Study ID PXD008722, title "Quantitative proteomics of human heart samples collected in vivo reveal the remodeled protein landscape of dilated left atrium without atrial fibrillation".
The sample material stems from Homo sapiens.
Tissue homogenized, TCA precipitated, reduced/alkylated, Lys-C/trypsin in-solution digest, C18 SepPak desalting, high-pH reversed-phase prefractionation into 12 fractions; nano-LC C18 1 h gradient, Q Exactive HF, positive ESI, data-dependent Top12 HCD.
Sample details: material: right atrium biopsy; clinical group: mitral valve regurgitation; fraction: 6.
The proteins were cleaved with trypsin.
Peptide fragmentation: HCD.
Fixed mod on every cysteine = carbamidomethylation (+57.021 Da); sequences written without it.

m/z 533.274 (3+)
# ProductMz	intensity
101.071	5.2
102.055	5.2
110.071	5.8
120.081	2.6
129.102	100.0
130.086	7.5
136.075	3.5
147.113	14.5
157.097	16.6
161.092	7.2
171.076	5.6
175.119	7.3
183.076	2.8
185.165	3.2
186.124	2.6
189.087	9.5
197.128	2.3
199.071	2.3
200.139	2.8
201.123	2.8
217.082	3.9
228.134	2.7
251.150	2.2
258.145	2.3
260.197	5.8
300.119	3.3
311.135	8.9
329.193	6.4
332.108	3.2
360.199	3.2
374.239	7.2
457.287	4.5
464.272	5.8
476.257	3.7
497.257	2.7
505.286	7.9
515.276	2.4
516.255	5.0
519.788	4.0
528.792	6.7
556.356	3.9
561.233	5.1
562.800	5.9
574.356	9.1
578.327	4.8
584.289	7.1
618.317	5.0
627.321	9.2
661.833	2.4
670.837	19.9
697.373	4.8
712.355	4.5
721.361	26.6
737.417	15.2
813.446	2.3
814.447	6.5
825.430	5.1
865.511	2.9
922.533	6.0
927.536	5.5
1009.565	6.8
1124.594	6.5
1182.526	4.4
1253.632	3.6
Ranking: {"GVTSEDSGKYSINIK": "99%"}
Modifications: none
Calculated monoisotopic mass: 1596.7995 Da
Precursor neutral mass: 1596.800 Da
Residues the ladder does not order: G1-V2, S11-I12
Marked peaks:
E immonium	102.055
a2+	129.102
y1-NH3+	130.086
Y immonium	136.075
y1+	147.113
b2+	157.097
int(TS-CO)	161.092
int(TS-H2O)	171.076
int(GK)	186.124
int(TS)	189.087
int(SE-H2O)	199.071
int(IN-CO)	200.139
int(VT)	201.123
int(SE)	217.082
int(IN)	228.134
b3+	258.145
y2+	260.197
int(SED)	332.108
y3+	374.239
y9++	505.286
y10++	562.800
y5+	574.356
y11-H2O++	618.317
y11++	627.321
y12-H2O++	661.833
y12++	670.837
y13-H2O++	712.355
y13++	721.361
y6+	737.417
y7+	865.511
y8+	922.533
y9+	1009.565
y10+	1124.594
y11+	1253.632